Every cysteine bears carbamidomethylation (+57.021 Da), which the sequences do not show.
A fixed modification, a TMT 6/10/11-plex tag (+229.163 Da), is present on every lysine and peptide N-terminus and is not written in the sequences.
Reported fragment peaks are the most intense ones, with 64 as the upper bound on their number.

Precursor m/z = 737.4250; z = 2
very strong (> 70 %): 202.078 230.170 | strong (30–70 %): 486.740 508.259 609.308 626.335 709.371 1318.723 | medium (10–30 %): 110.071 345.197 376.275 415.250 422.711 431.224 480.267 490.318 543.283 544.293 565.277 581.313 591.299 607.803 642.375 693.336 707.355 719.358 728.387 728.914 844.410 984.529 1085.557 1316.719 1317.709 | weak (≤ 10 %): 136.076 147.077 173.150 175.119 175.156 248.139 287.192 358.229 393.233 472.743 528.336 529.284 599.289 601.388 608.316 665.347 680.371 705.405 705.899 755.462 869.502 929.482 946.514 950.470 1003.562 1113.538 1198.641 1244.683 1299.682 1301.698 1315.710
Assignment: GQLNLNDNK
ID confidence: 90%
Mods: only the fixed ones; Formula: C57[13C]8H110N16[15N]2O20; Theoretical neutral mass: 1472.8353 Da; Mass error: +0.1 ppm; Explained intensity: 21%; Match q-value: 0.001; From protein: TonB-dependent siderophore receptor (EU348_10515, A0A411DMP3); Measured neutral mass: 1472.835 Da; Stretches of unproven order: none
Matched peaks: intact tag at 230.170 | b1 at 287.192 | y1 at 376.275 | b2 at 415.250 | y2 at 490.318 | b3 at 528.336 | b4 at 642.375 | p-NH3++ at 728.914 | b5 at 755.462 | b6 at 869.502 | y6-NH3 at 929.482 | y6 at 946.514 | b7 at 984.529

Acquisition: Material from Chryseobacterium sp. P567 was analysed. The proteins were cleaved with trypsin. Mass spectrometer Orbitrap Exploris 480, fragmentation HCD.